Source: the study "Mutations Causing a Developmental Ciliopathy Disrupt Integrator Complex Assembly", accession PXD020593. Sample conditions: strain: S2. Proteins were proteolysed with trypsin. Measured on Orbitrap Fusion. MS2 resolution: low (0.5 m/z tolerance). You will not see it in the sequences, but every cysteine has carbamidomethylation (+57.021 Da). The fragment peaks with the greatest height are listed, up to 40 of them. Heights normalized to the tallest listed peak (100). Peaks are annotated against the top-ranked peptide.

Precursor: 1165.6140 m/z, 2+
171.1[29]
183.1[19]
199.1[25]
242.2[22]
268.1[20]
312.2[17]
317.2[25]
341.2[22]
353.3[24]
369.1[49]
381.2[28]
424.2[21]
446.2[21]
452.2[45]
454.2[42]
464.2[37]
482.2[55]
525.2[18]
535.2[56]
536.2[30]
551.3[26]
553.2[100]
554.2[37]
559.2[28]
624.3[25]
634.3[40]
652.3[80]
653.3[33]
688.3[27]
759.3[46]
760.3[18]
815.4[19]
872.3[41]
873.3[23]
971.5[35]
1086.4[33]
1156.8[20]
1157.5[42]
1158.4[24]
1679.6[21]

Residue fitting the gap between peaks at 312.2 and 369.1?
Observed 56.9, residue mass 57.0, matched to glycine (G).

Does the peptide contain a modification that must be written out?
No, none.

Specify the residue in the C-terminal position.
Arginine (R).

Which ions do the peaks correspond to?
y3 = 317.2 | y4 = 446.2 | y5 = 559.2 | y6 = 688.3 | y7 = 759.3 | y8 = 872.3 | y9 = 971.5 | y10 = 1086.4 | y11 = 1157.5 | b2 = 199.1 | b3 = 312.2 | b4 = 369.1 | b5 = 482.2 | b6 = 553.2 | b7 = 652.3 | b8 = 815.4 | b5-H2O = 464.2 | b6-H2O = 535.2 | b7-H2O = 634.3 | a2 = 171.1 | a4 = 341.2 | a5 = 454.2 | a6 = 525.2 | a7 = 624.3 | p-H2O++ = 1156.8 | b6 isotope = 554.2 | b7 isotope = 653.3 | y7 isotope = 760.3 | y8 isotope = 873.3 | y11 isotope = 1158.4

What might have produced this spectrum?
TPIGLAVYTEQADVLAELEAAR
Match confidence: 99%

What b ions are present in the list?
b2, b3, b4, b5, b6, b7 and b8.

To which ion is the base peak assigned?
m/z 553.2 is due to b6, that is, the first 6 residues (TPIGLA), charge 1+.

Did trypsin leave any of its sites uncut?
The peptide contains none.

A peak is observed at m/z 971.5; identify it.
At m/z 971.5 the ion is y9, which denotes the last 9 residues (VLAELEAAR), charge 1+.